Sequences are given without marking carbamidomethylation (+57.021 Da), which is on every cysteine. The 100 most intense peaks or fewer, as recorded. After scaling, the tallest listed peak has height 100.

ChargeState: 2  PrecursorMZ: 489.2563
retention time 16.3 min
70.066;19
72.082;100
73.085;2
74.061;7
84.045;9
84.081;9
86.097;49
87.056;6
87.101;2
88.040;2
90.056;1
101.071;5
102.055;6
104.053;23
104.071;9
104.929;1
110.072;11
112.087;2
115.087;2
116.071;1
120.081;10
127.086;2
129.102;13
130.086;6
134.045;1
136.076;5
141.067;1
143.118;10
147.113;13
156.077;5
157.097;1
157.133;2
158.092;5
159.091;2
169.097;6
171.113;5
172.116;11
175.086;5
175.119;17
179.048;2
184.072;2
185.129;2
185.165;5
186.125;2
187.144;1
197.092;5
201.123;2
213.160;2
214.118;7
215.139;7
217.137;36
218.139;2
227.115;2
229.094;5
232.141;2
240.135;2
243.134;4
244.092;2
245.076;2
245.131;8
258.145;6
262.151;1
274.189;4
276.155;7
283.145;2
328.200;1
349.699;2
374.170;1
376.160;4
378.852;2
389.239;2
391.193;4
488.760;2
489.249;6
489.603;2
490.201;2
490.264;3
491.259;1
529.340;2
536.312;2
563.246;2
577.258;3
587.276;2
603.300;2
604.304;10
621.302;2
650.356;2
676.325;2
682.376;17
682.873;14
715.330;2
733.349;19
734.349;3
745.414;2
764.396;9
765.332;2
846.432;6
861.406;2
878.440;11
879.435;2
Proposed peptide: VNNNFIEK
Posterior probability: 99%
Formula: C43H68N12O14
Precursor error: +0.3 ppm
Matched intensity: 44%
Bond coverage: 7 of 7
Source protein: Uncharacterized protein (MXAN_4448, Q1D404)
Species: Myxococcus xanthus
Order taken from the database: none
Peak identities: immonium V = 72.082; immonium V iso1 = 73.085; immonium E-H2O = 84.045; immonium K-NH3 = 84.081; immonium L/I = 86.097; immonium N = 87.056; immonium L/I iso1 = 87.101; immonium E = 102.055; immonium F = 120.081; y1-H2O = 129.102; y1-NH3 = 130.086; y1 = 147.113; a2 = 186.125; b2-NH3 = 197.092; b2 = 214.118; y2-H2O = 258.145; y2 = 276.155; int(NNF) = 376.160; y3 = 389.239; int(NNFI) = 489.249; y4 = 536.312; y5 = 650.356; y6 = 764.396; y7-NH3 = 861.406; y7 = 878.440; y7 iso1 = 879.435

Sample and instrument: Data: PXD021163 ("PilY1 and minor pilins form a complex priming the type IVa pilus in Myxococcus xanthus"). Origin (species): Myxococcus xanthus DK 1622. The sample: strain: DK1622 derivative. The sample was digested using trypsin. Tandem mass spectra were obtained on Q Exactive.